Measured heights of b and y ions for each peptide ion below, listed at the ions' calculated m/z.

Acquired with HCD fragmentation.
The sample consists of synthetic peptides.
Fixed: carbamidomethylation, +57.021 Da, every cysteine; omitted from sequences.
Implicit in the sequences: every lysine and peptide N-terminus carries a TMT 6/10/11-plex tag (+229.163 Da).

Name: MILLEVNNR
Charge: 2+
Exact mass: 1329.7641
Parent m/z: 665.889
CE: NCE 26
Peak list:
175.12   0.30 y1
289.16   0.06 y2
361.21   0.69 b1
403.20   0.07 y3
474.29   0.58 b2
502.27   0.73 y4
587.38   0.51 b3
631.32   0.22 y5
700.46   0.38 b4
744.40   0.41 y6
829.51   1.00 b5
857.48   0.68 y7
928.57   0.30 b6
970.57   0.71 y8
1042.62   0.20 b7
1156.66   0.18 b8
END

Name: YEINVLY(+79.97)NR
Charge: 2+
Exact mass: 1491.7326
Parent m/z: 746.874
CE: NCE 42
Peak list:
175.12   1.00 y1
289.16   0.05 y2
393.23   0.54 b1
522.28   0.27 b2
532.19   0.05 y3
635.36   0.11 b3
645.28   0.05 y4
744.34   0.04 y5
749.40   0.30 b4
848.47   0.17 b5
858.39   0.05 y6
961.56   0.04 b6
971.47   0.05 y7
1100.51   0.02 y8
END

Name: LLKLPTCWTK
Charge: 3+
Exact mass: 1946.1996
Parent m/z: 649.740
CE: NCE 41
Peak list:
343.25   0.63 b1
376.28   0.64 y1
407.30   0.91 b3++
456.34   0.36 b2
463.84   0.50 b4++
477.32   0.53 y2
562.89   0.19 b6++
642.91   0.14 b7++
663.40   0.35 y3
746.44   0.11 y8++
786.47   0.08 b9++
802.98   0.09 y9++
813.60   0.28 b3
823.43   0.31 y4
924.48   0.21 y5
926.68   0.17 b4
1021.53   1.00 y6
1134.62   0.23 y7
END

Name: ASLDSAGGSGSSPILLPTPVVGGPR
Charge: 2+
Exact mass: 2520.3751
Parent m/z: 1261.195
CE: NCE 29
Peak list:
175.12   0.02 y1
272.17   0.02 y2
301.21   0.12 b1
329.19   0.03 y3
386.21   0.11 y4
388.24   0.09 b2
485.28   0.06 y5
501.32   0.12 b3
616.35   0.71 b4
681.40   0.19 y7
703.38   0.12 b5
774.42   0.21 b6
782.45   0.04 y8
831.44   0.11 b7
879.50   1.00 y9
888.46   0.10 b8
975.49   0.12 b9
992.59   0.33 y10
1032.52   0.06 b10
1105.67   0.19 y11
1119.55   0.13 b11
1206.58   0.29 b12
1218.76   0.02 y12
1303.63   0.01 b13
1315.81   0.36 y13
1402.84   0.12 y14
1416.72   0.17 b14
1489.87   0.05 y15
1529.80   0.29 b15
1546.90   0.10 y16
1633.93   0.06 y17
1642.88   0.45 b16
1690.95   0.07 y18
1747.97   0.15 y19
1819.01   0.06 y20
1840.99   0.05 b18
1906.04   0.29 y21
END